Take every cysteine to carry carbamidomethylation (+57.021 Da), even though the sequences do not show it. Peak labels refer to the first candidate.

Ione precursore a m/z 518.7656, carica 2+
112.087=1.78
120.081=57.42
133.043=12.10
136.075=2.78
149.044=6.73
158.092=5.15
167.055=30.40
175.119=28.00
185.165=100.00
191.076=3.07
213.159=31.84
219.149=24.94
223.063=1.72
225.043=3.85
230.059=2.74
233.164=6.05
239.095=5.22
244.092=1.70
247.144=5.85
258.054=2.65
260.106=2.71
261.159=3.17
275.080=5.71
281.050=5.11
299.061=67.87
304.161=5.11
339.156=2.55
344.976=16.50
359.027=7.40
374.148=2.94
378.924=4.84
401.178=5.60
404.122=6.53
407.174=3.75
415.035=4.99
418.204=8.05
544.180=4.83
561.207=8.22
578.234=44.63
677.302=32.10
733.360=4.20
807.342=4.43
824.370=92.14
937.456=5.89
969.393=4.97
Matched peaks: y1 +R = 175.119, y2 +E = 304.161, y3 +N = 418.204, y4 +C = 578.234, y5 +V = 677.302, y5^2 = 339.156, y6 +F = 824.370, y7 +I = 937.456, b2 +VI = 213.159, y1-17 = 158.092, y3-17 = 401.178, y4-17 = 561.207, y6-17 = 807.342, a2 = 185.165, int(FV-28) = 219.149, int(IF-28) = 233.164, int(NE) = 244.092, int(FV) = 247.144, int(VC) = 260.106, int(IF) = 261.159, int(CN) = 275.080, int(VCN) = 374.148, int(CNE) = 404.122, int(FVC) = 407.174, immonium R-17 = 112.087, immonium F = 120.081, immonium C(cam) = 133.043
Rank 1: VIFVCNER, probability 99%
Intensity explained: 74%
Backbone bonds with an ion: 7 of 7
Neutral mass: 1035.517 Da
Residues the ladder does not order: none

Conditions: Sample organism: Rattus norvegicus. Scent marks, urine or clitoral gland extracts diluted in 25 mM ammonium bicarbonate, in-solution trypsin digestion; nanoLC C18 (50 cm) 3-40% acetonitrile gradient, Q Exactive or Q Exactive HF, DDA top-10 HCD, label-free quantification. Conditions of this sample: method: nanoLC-MS/MS, data-dependent acquisition, label-free. The sample was digested using trypsin.